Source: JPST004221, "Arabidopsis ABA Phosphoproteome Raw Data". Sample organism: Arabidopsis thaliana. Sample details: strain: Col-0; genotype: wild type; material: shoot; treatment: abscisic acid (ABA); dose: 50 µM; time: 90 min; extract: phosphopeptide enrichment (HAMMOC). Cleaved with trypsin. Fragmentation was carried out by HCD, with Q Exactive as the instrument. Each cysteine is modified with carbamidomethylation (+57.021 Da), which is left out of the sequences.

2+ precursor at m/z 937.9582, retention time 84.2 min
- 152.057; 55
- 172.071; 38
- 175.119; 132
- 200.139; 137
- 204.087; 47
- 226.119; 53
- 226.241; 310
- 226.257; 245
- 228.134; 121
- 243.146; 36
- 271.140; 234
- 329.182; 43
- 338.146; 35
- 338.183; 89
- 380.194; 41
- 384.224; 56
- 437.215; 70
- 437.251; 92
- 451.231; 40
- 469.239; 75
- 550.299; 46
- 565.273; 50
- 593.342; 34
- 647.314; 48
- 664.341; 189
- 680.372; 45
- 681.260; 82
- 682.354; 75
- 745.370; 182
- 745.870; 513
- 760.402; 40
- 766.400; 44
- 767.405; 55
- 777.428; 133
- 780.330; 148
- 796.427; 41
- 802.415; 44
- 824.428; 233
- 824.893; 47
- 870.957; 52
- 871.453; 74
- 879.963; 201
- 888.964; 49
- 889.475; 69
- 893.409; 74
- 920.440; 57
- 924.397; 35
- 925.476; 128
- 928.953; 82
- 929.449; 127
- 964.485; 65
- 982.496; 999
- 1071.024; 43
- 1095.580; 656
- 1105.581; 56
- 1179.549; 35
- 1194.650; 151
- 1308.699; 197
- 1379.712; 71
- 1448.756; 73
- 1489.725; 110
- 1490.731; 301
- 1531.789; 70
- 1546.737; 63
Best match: NLTS(ph)ANVIGTGSSGVVYR
How sure: very strong
Also possible: none close
Molecular formula: C76H128N23O30P
Calculated monoisotopic mass: 1873.8935 Da
Matched intensity: 52%
Bonds covered: 14 of 17
Peak assignments: 175.119 [y(1)]; 200.139 [a(2)]; 228.134 [b(2)]; 329.182 [b(3)]; 338.183 [y(2)]; 384.224 [NVIG internal]; 437.251 [y(3)]; 469.239 [b(5)-H3PO4]; 593.342 [y(5)]; 680.372 [y(6)]; 681.260 [b(6)]; 682.354 [b(7)-H3PO4]; 767.405 [y(7)]; 780.330 [b(7)]; 824.428 [y(8)]; 888.964 [precursor-H3PO4^2]; 893.409 [b(8)]; 925.476 [y(9)]; 928.953 [precursor-H2O^2]; 929.449 [precursor-NH3^2]; 964.485 [y(10)-H2O]; 982.496 [y(10)]; 1095.580 [y(11)]; 1194.650 [y(12)]; 1308.699 [y(13)]; 1448.756 [y(15)-H3PO4]; 1546.737 [y(15)]